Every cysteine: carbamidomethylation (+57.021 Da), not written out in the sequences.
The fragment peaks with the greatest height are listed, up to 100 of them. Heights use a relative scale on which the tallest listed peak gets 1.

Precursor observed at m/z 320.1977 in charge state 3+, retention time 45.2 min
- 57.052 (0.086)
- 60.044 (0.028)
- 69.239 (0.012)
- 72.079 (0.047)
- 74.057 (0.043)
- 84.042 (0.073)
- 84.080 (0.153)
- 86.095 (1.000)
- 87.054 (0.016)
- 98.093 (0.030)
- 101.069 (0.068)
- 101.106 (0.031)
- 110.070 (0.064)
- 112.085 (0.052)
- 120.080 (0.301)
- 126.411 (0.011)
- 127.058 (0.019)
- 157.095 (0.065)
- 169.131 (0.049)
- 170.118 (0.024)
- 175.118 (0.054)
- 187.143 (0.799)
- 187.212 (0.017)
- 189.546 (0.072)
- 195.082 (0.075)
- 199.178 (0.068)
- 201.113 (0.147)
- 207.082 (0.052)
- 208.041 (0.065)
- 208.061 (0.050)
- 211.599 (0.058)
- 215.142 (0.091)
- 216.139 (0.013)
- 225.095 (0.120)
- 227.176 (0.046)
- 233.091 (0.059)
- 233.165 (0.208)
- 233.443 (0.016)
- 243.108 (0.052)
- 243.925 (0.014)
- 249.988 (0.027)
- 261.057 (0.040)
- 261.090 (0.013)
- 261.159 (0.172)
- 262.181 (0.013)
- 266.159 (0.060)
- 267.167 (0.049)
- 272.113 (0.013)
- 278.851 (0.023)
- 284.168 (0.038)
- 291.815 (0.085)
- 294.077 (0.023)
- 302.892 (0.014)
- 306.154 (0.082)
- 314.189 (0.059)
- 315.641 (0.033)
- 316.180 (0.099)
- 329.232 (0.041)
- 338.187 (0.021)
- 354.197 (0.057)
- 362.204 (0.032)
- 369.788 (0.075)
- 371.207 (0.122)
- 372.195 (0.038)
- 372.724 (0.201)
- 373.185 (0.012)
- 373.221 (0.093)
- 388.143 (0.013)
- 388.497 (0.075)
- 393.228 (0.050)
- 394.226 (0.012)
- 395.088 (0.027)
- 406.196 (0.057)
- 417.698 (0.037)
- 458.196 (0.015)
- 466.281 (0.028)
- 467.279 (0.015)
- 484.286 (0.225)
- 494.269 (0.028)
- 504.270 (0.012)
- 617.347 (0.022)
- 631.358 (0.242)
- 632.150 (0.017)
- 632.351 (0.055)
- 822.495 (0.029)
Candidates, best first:
1. TIIFISHK [0.95]
Modified residues: none
Molecular formula: C46H75N11O11
Calculated mass: 957.5648 Da
Precursor mass error: +6.8 ppm
Backbone bonds with an ion: 5 of 7
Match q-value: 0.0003
From protein: ABC transporter ATP-binding protein (rbsA, I3R4M4)
Position in protein: 194-201
Protein's organism: Haloferax mediterranei
Assignments: y(2) 284.168 | y(3) 371.207 | y(4) 484.286 | y(5) 631.358 | y(5)++ 316.180 | y(6)++ 372.724 | b(2) 215.142 | y(4)-H2O 466.281 | a(2) 187.143 | precursor-H2O+++ 314.189 | II internal 227.176 | IF-CO internal 233.165 | IF internal 261.159 | immonium S 60.044 | immonium K-NH3 84.080 | immonium L/I 86.095 | immonium K 101.106 | immonium H 110.070 | immonium F 120.080

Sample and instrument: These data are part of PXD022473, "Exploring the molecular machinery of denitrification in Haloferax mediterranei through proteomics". Species: Haloferax mediterranei ATCC 33500. Sample conditions: strain: R-4 (ATCC 33500); material: membrane fraction (detergent micelles); genotype: wild type; treatment: anaerobic with 50 mM nitrate (denitrifying); time: 6 days anaerobic incubation; medium: 20% salt water with 0.5% yeast extract; extract: Triton X-100 solubilised membrane proteins; method: reversed-phase peptide LC, positive ESI QTOF, Auto MS/MS. Proteins were cut into peptides with trypsin. Which fragmentation method? CID.